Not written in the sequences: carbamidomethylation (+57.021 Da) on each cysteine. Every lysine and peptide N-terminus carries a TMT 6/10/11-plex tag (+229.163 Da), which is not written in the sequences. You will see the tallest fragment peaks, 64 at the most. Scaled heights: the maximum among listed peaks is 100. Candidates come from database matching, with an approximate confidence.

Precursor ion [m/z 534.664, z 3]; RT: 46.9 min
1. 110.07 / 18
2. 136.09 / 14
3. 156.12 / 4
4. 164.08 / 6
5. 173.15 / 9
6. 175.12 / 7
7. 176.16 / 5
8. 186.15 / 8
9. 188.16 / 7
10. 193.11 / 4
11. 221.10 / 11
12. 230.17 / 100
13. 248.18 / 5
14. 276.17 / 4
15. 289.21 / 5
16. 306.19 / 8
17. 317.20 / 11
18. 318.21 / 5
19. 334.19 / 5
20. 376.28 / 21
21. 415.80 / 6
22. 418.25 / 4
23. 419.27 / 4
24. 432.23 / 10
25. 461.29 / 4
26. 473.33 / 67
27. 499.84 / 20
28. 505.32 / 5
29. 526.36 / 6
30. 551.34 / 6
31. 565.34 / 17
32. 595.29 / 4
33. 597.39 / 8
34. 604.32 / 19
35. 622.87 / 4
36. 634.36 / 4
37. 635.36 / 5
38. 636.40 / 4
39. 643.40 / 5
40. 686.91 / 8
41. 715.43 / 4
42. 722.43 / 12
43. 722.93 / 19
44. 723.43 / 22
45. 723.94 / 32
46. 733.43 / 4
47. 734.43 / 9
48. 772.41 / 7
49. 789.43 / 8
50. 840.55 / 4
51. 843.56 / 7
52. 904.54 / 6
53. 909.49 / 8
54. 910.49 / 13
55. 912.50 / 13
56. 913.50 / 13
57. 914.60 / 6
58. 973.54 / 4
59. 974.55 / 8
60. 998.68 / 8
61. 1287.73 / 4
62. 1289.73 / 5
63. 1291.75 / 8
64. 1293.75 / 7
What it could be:
  STDAPAKPK, confident, 99%
Chemical formula: C63[13C]12H127N14[15N]3O20
Calculated mass: 1600.9757 Da
Share of listed intensity explained: 44%
From protein: Mitochondrial distribution and morphology protein 38 (MDM38, Q08179)
Organism: Saccharomyces cerevisiae
Observed mass: 1600.970 Da
Termini: one end was not made by the enzyme
Peaks accounted for: y1 at 376.28 | y2 at 473.33 | y3(2+) at 415.80 | y5 at 998.68 | y5(2+) at 499.84 | y8(2+) at 643.40 | b1 at 317.20 | b2 at 418.25 | b4 at 604.32 | b6 at 772.41 | b7(2+) at 565.34 | a1 at 289.21 | PAK internal at 526.36 | APAK internal at 597.39 | tag ion at 230.17

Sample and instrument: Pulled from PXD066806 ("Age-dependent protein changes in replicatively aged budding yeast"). The origin of the sample is Saccharomyces cerevisiae. The sample: strain: BY4743 (diploid); material: isolated nuclei. Cleaved with trypsin. Mass spectrometer: Q Exactive.